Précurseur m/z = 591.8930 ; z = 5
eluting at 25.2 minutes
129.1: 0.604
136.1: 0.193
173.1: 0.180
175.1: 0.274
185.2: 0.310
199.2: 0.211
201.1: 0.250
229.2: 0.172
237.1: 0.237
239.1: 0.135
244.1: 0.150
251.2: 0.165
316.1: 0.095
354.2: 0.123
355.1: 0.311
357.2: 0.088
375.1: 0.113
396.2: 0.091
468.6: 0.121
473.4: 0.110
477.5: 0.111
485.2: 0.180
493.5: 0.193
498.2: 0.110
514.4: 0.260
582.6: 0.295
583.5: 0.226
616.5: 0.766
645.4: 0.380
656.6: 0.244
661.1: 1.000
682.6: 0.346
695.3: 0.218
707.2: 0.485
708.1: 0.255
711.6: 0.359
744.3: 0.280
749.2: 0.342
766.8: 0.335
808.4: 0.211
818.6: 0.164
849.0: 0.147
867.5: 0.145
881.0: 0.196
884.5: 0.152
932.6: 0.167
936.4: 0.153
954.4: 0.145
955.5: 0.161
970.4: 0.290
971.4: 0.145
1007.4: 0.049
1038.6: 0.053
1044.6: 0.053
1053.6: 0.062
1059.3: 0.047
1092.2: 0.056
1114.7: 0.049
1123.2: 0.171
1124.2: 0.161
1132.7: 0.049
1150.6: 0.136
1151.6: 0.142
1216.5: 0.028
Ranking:
  IDSPGLKPASQQVYRKEPYSEEM[+15.9949]MR, probability 50%
  IDSPGLKPASQQVYRKEPYSEEMM[+15.9949]R, probability 50%
Protein's organism: Mus musculus
Ions assigned under the best match:
ion	m/z
imm. Y	136.1
y1+	175.1
b2+	229.2
b3+	316.1
y4+	582.6
y5+ or b7+	711.6
y18+++ or b20+++	749.2
y13++	867.5
y18++ or b20++	1123.2

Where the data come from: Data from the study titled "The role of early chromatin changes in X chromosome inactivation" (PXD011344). The sample was sourced from Mus musculus. The sample: strain: TX1072 female embryonic stem cell line or derived clone; material: embryonic stem cell nuclear extract; extract: anti-FLAG immunoprecipitation, on-bead digest. The peptides result from digestion with trypsin. Instrument: Orbitrap Fusion; fragmentation: HCD. Fragment m/z values are accurate only to about 0.5.